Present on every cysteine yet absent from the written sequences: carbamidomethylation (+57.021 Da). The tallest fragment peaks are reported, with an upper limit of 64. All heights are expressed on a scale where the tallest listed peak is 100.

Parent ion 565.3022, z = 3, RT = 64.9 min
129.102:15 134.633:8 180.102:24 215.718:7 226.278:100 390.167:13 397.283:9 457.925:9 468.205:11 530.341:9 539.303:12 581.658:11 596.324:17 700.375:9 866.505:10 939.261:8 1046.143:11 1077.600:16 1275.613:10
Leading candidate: IM(ox)EINPNHDIIAGIK
Confidence: good, 90%
Also possible: -
Modifications: oxidation on M2; Molecular formula: C74H124N20O23S; Monoisotopic mass: 1692.8869 Da; Intensity explained: 27%; Bond coverage: 4 of 14; Species: Chlamydomonas reinhardtii; Neutral mass: 1692.885 Da
Assigned peaks: 866.505 = y8; 1077.600 = y10; 539.303 = y10++; 596.324 = y11++; 390.167 = b3; 129.102 = y1-H2O

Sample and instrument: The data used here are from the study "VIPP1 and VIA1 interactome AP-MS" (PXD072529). The study covers Synechocystis sp. PCC 6803 and Chlamydomonas reinhardtii. Sample conditions: extract: co-immunoprecipitation eluate, in-gel trypsin digest. Cleaved with trypsin. The fragmentation method was HCD.